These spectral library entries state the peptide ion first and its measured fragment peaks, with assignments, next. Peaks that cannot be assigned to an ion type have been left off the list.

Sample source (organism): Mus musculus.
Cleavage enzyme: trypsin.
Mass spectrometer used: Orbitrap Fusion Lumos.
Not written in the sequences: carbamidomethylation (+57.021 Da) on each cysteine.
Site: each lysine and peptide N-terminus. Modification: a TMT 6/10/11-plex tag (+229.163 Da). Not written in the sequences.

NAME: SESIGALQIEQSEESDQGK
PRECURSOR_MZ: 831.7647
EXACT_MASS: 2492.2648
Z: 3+
199.072 [8] internal ES-H2O; 217.082 [4] internal ES; 230.171 [43] intact tag
242.151 [6] internal LQ; 317.202 [6] b1; 376.277 [29] y1
418.251 [4] a2; 433.298 [28] y2; 446.245 [15] b2
515.269 [4] b3-H2O; 533.278 [20] b3; 544.331 [13] y3-NH3
561.357 [21] y3; 618.368 [7] a4; 646.362 [20] b4
676.385 [9] y4; 703.383 [50] b5; 746.425 [16] a6
763.415 [18] y5; 774.420 [100] b6; 795.373 [6] y12-NH3++
859.510 [6] a7; 887.504 [31] b7; 892.461 [10] y6
987.571 [7] a8; 1015.563 [36] b8; 1108.536 [8] y8
Est. probability: 0.99

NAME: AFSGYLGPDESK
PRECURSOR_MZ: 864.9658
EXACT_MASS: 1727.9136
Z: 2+
120.081 [3] Imm-F; 136.076 [5] Imm-Y; 155.082 [1] internal GP
213.087 [3] internal PD; 230.171 [100] intact tag; 270.109 [3] internal GPD
273.213 [22] a1; 274.119 [1] internal FSG-H2O; 292.130 [1] internal FSG
301.208 [35] b1; 308.125 [2] internal SGY; 342.131 [2] internal PDE
376.277 [26] y1; 399.152 [2] internal GPDE; 420.282 [11] a2
448.277 [20] b2; 463.309 [19] y2; 507.314 [6] a3
535.309 [14] b3; 564.336 [3] a4; 574.316 [2] b4-H2O
574.342 [4] y3-H2O; 592.331 [23] b4; 592.356 [11] y3
690.353 [1] y4-NH3; 707.380 [3] y4; 727.399 [33] a5
755.394 [33] b5; 804.432 [15] y5; 840.483 [5] a6
843.442 [2] y6-H2O; 855.960 [1] precursor-H2O++; 861.453 [29] y6
868.478 [14] b6; 925.500 [9] b7; 974.537 [10] y7
1137.584 [8] b9; 1194.622 [3] y9; 1266.624 [2] b10
1281.654 [3] y10; 1428.725 [2] y11
Est. probability: 0.99

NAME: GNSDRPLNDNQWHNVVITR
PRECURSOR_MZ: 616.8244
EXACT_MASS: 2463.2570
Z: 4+
158.093 [8] y1-NH3; 159.092 [88] Imm-W; 175.119 [35] y1
186.124 [8] y3-H2O++; 214.119 [12] internal NV; 230.171 [100] intact tag
252.110 [14] internal HN; 259.141 [19] y2-NH3; 276.167 [10] y2
287.192 [10] b1; 313.188 [11] internal NVV; 351.179 [6] internal HNV
372.225 [8] y3-NH3; 380.202 [16] b5++; 389.252 [16] y3
401.236 [8] b2; 419.750 [7] y7++; 450.247 [6] internal HNVV
485.271 [10] b7++; 488.268 [7] b3; 488.320 [35] y4
542.292 [17] b8++; 587.389 [32] y5; 599.806 [72] b9++
603.295 [25] b4; 626.634 [9] b14+++; 626.968 [13] b14+++ iso1
656.828 [42] b10++; 684.405 [7] y6-NH3; 701.433 [83] y6
712.346 [5] b11-NH3++; 720.857 [69] b11++; 742.370 [12] b5-NH3
759.395 [6] b5; 813.897 [15] b12++; 814.399 [18] b12++ iso1
821.466 [6] y7-NH3; 838.491 [38] y7; 1024.571 [7] y8
Est. probability: 0.99

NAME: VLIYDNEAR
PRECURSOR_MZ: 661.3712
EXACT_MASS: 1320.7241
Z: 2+
136.076 [25] Imm-Y; 158.093 [10] y1-NH3; 175.119 [38] y1
230.171 [100] intact tag; 246.156 [14] y2; 301.244 [10] a1
329.239 [13] b1; 442.323 [13] b2; 472.217 [3] y4-NH3
489.243 [17] y4; 555.408 [11] b3; 833.498 [8] b5
880.415 [4] y7; 947.541 [3] b6; 993.501 [8] y8
Est. probability: 0.99

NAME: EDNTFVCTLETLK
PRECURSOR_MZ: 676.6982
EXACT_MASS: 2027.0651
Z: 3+
120.081 [90] Imm-F; 133.043 [13] Imm-C(cam); 187.144 [15] internal TL-CO
197.129 [4] internal TL-H2O; 215.139 [10] internal TL; 230.170 [53] intact tag
234.090 [5] internal CT-CO; 243.135 [2] internal LE; 244.075 [10] internal CT-H2O
249.123 [4] internal TF; 262.086 [5] internal CT; 326.172 [3] internal TLE-H2O
331.218 [4] a1; 344.183 [3] internal TLE; 359.213 [7] b1
376.276 [99] y1; 474.240 [15] b2; 489.361 [39] y2
588.283 [27] b3; 590.408 [46] y3; 661.336 [18] a4
671.321 [28] b4-H2O; 689.331 [96] b4; 701.440 [14] y4-H2O
719.451 [44] y4; 808.405 [29] a5; 814.525 [3] y5-H2O
818.388 [10] b5-H2O; 832.534 [11] y5; 836.399 [100] b5
907.473 [7] a6; 915.573 [3] y6-H2O; 933.582 [6] y6
935.468 [39] b6; 1067.506 [4] a7; 1093.613 [5] y7
1095.497 [9] b7; 1178.535 [12] b8-H2O; 1196.544 [4] b8
Est. probability: 0.99

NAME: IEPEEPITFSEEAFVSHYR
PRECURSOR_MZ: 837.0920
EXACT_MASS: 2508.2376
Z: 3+
120.081 [31] Imm-F; 136.076 [8] Imm-Y; 158.093 [4] y1-NH3
175.119 [15] y1; 183.150 [16] internal PI-CO; 189.087 [4] internal SE-CO
197.104 [3] internal SH-CO; 199.072 [4] internal SE-H2O; 199.108 [5] internal EP-CO
201.087 [3] internal EA; 211.144 [9] internal PI; 215.140 [5] internal IT
217.082 [8] internal SE; 221.129 [11] internal TF-CO; 225.099 [9] internal SH
227.103 [6] internal EP; 230.171 [40] intact tag; 249.124 [5] internal TF
259.094 [4] internal EE; 273.135 [3] internal HY-CO; 294.182 [20] internal PIT-H2O
301.130 [4] internal HY; 312.193 [11] internal PIT; 315.260 [14] a1
321.158 [4] y2-NH3; 338.183 [4] y2; 343.255 [25] b1
346.126 [4] internal SEE; 356.147 [5] internal EPE; 388.162 [3] internal SHY
444.303 [7] a2; 453.200 [3] internal PEEP; 458.215 [6] y3-NH3
472.298 [61] b2; 475.243 [6] y3; 545.249 [7] y4-NH3
562.274 [17] y4; 569.352 [6] b3; 644.319 [4] y5-NH3
661.343 [7] y5; 670.398 [6] a4; 698.394 [45] b4
799.441 [21] a5; 808.413 [11] y6; 827.436 [100] b5
879.448 [16] y7; 924.491 [10] b6; 990.480 [5] y8-H2O
1008.492 [10] y8; 1009.492 [10] y8 iso1; 1009.575 [8] a7
1019.569 [3] b7-H2O; 1037.572 [7] b7; 1120.606 [5] b8-H2O
1137.533 [6] y9; 1138.537 [8] y9 iso1; 1224.566 [14] y10
1371.637 [7] y11; 1372.635 [8] y11 iso1; 1472.680 [7] y12
1473.684 [11] y12 iso1
Est. probability: 0.99